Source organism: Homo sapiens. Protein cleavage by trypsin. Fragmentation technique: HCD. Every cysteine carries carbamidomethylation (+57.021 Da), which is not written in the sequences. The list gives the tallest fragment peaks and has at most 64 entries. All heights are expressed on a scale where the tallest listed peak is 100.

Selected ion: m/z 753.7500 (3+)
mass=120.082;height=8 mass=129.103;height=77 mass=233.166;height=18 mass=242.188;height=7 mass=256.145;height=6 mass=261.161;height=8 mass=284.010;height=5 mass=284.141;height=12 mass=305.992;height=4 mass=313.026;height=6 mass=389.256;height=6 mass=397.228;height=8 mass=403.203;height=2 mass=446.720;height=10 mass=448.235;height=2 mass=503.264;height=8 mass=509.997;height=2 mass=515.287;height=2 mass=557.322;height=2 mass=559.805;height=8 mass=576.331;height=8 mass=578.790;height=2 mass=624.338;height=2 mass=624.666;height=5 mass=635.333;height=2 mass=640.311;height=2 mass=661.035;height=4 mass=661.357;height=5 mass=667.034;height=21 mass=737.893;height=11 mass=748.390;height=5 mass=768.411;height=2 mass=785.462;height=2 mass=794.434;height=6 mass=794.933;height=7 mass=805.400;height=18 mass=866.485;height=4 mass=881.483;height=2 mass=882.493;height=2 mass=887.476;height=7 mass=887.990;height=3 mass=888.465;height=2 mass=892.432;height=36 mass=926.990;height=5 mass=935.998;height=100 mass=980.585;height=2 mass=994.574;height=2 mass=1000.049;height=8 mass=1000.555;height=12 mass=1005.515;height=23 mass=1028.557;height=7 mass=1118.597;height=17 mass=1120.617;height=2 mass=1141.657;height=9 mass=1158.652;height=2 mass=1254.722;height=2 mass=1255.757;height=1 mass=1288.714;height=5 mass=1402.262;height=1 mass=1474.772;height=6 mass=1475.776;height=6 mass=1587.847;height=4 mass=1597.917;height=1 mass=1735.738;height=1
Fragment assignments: [(120.082, "imm(F)"), (233.166, "a2"), (242.188, "internal LK"), (256.145, "internal PW-CO"), (261.161, "b2"), (284.141, "internal PW"), (389.256, "b3"), (397.228, "internal PWL"), (403.203, "y7++"), (446.720, "y8++"), (448.235, "y3"), (503.264, "y9++"), (559.805, "y10++"), (576.331, "y4"), (624.338, "y17+++"), (640.311, "internal PWLGEG"), (667.034, "y18+++"), (737.893, "y14++"), (748.390, "y6"), (785.462, "b6"), (794.434, "y15++"), (794.933, "y15++ M+1"), (805.400, "y7"), (887.476, "y16++"), (892.432, "y8"), (926.990, "y17-H2O++"), (935.998, "y17++"), (1000.049, "y18++"), (1000.555, "y18++ M+1"), (1005.515, "y9"), (1028.557, "b9"), (1118.597, "y10"), (1141.657, "b10"), (1254.722, "b11"), (1288.714, "y12"), (1474.772, "y14"), (1475.776, "y14 M+1"), (1587.847, "y15")]
Proposed peptide: FLKPWLGEGILLSGGDKWSR 99%
Calculated monoisotopic mass: 2258.2212 Da | Precursor mass error: +3.1 ppm | Explained intensity: 75% | Bonds covered: 14 of 19 | From protein: Cytochrome P450 4F12 (CYP4F12, Q9HCS2) | Protein positions: 127-146 | Measured neutral mass: 2258.228 Da | Order taken from the database: F1-L2, G7-E8, G15-D16, W18-R20